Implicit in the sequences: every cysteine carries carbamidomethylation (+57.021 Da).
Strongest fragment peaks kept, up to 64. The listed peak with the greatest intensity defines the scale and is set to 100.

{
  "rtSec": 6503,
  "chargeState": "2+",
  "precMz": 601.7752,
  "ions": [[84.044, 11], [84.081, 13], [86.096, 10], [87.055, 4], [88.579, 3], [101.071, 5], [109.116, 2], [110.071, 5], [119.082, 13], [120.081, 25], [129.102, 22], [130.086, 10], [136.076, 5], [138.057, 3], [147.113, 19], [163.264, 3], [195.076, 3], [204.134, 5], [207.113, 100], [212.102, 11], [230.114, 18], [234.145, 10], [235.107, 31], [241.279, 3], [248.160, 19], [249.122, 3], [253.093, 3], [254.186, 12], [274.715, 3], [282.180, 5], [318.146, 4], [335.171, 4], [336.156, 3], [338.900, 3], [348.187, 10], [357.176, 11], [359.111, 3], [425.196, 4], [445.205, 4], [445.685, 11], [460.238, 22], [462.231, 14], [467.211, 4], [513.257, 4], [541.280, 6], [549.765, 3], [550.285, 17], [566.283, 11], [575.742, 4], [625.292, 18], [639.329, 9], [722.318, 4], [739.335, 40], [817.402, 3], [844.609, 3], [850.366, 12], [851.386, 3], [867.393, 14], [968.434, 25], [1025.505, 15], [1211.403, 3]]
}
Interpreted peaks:
147.113 y1
234.145 y2
348.187 y3
462.231 y4
625.292 y5
739.335 y6
867.393 y7
968.434 y8
235.107 b2
336.156 b3
129.102 y1-H2O
130.086 y1-NH3
445.205 y4-NH3
850.366 y7-NH3
425.196 y7-H2O 2+
318.146 b3-H2O
207.113 a2
212.102 int. TQ-H2O
230.114 int. TQ
249.122 int. FT
84.044 Imm-Q-NH3
84.081 Imm-K-NH3
87.055 Imm-N
101.071 Imm-Q
120.081 Imm-F
136.076 Imm-Y
Peptide call: SFTQNYNNSK
How sure: very high, 99%
Competing matches: none in contention
Modified residues: none
Mass error: -0.4 ppm
Explained intensity: 65%
Order not shown by the fragments: S1-F2

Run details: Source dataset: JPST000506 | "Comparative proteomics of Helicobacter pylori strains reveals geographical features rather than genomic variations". Sample conditions: organism: Helicobacter pylori. Protein cleavage by trypsin.